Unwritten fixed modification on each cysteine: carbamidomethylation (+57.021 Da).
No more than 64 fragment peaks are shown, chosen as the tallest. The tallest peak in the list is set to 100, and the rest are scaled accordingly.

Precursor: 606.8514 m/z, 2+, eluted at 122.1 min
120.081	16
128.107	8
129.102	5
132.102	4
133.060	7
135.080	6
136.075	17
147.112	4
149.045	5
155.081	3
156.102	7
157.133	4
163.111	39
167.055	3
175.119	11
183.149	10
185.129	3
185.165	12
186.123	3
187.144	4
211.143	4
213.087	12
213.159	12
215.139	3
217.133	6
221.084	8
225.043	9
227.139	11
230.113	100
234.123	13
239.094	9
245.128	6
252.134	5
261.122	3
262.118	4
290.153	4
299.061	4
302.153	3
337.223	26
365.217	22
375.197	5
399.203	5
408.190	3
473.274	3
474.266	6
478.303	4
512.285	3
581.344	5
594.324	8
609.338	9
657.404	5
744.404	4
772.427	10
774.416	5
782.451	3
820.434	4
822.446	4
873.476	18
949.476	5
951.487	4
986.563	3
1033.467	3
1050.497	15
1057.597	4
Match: (ac)-IALTDNALIAR, 0.40
Peak labels:
y1+: 175.119
y6+: 657.404
y7+: 772.427
y8+: 873.476
y9+: 986.563
y10+: 1057.597
b1+: 156.102
b2+: 227.139
a1+: 128.107

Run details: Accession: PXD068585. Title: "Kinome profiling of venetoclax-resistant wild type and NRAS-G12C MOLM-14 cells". Material from Homo sapiens was analysed. Sample details: strain: MOLM-14; material: cells; genotype: NRAS G12C; extract: multiplexed kinase inhibitor bead enrichment. The digestion used trypsin. Fragmentation was carried out by HCD, with Q Exactive HF as the instrument.